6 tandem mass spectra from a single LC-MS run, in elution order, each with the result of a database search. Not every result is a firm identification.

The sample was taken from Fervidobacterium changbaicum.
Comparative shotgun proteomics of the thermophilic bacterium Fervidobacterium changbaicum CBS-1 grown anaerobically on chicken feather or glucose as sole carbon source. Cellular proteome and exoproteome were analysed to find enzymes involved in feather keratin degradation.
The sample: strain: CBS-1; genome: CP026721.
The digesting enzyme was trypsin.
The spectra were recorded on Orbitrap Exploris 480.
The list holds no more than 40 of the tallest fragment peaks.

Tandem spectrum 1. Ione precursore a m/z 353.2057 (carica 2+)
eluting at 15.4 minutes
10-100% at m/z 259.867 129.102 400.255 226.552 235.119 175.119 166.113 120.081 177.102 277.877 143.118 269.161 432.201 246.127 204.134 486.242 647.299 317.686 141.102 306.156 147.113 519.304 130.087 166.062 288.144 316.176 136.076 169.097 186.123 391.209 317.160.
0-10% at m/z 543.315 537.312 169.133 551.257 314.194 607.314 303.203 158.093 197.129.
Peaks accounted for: y1-H2O at 129.102; y1-NH3 at 130.087; a2 at 141.102; y1 at 147.113; b2 at 169.097; y2-H2O at 186.123; y2 at 204.134; y5²⁺ at 269.161; b3-H2O at 288.144; y3 at 303.203; b3 at 306.156; y6²⁺ at 317.686; internal HPVG at 391.209; y4 at 400.255; y5 at 537.312
Sequence: APHPVGK (confidence 0.99)
Specificity: one end was not made by the enzyme

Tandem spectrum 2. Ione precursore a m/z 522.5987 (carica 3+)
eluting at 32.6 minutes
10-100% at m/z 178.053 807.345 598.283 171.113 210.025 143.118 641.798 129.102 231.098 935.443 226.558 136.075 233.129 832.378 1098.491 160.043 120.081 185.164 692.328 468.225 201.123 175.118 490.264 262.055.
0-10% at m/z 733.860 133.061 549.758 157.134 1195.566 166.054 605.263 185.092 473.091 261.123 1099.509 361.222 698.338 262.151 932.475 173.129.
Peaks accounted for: imm. Y at 136.075; a2 at 143.118; b2 at 171.113; internal LS-CO at 173.129; y1 at 175.118; internal SP at 185.092; internal LS at 201.123; internal PY-CO at 233.129; internal PY at 261.123; y2 at 262.151; y3 at 361.222; y8²⁺ at 468.225; y4 at 490.264; y9²⁺ at 549.758; y10²⁺ at 598.283; y11²⁺ at 641.798; y6 at 692.328; y12²⁺ at 698.338; y13²⁺ at 733.860; y7 at 807.345; y8 at 935.443; y9 at 1098.491; y10 at 1195.566
Sequence: VALSPYKDSDEVSR (confidence 0.99)
Specificity: one end was not made by the enzyme

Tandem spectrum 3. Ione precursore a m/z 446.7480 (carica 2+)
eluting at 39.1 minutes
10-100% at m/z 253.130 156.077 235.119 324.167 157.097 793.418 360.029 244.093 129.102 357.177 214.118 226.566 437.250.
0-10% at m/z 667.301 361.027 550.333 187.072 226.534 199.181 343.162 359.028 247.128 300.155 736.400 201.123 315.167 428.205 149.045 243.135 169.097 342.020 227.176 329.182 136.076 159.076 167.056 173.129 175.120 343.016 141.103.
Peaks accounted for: a2 at 129.102; internal AP-CO at 141.103; y1 at 156.077; b2 at 157.097; internal GE-CO at 159.076; internal AP at 169.097; internal GE at 187.072; internal LI-CO at 199.181; b3 at 214.118; internal LI at 227.176; y2-H2O at 235.119; internal EL at 243.135; internal GGE at 244.093; y2 at 253.130; internal GEL at 300.155; a4 at 315.167; y3 at 324.167; b4 at 343.162; internal GGEL at 357.177; y4 at 437.250; y5 at 550.333; y7 at 736.400; y8 at 793.418
Sequence: VGGELIAPH (confidence 0.99)
Specificity: one end was not made by the enzyme

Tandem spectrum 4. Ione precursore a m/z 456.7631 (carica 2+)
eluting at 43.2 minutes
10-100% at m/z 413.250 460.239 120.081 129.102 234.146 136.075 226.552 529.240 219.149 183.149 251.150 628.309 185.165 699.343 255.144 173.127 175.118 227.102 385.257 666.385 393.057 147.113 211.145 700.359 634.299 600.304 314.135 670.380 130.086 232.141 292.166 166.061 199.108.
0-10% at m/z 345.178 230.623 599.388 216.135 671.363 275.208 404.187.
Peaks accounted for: imm. F at 120.081; y1-H2O at 129.102; y1-NH3 at 130.086; imm. Y at 136.075; y1 at 147.113; a2 at 219.149; y2 at 275.208; y5 at 666.385
Sequence: VFDYLKK (confidence 0.30) / FVDLYKK (confidence 0.10)

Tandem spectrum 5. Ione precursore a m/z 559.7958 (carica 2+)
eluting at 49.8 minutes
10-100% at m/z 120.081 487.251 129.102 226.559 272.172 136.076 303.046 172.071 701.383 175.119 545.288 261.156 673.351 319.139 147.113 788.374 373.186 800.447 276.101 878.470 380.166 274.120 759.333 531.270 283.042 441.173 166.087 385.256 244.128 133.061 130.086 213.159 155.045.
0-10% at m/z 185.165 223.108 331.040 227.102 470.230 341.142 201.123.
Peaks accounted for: imm. F at 120.081; y1-H2O at 129.102; y1-NH3 at 130.086; y1 at 147.113; b2-NH3 at 155.045; b2 at 172.071; y2-NH3 at 244.128; y2 at 261.156; b3 at 319.139; internal PEN at 341.142; y4 at 487.251; y6 at 701.383; y7 at 800.447
Sequence: GNFVTLPENK (confidence 0.99)
Specificity: one end was not made by the enzyme

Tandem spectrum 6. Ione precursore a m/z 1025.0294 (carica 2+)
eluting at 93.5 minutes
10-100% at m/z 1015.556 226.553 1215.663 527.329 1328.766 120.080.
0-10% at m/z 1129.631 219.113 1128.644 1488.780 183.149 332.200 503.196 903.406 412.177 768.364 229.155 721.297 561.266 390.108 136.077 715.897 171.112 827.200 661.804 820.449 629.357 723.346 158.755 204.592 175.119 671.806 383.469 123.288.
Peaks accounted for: imm. F at 120.080; imm. Y at 136.077; y1 at 175.119; b2 at 219.113; b3 at 332.200; internal DNC(cam) at 390.108; y5 at 527.329; b5 at 561.266; b6 at 721.297; b8-H2O at 903.406; y9 at 1015.556; y10 at 1128.644; y11 at 1215.663; y12 at 1328.766; y13 at 1488.780
Sequence: FAIDNC(cam)ISIPVYQ(deam)PVGVR (confidence 0.95)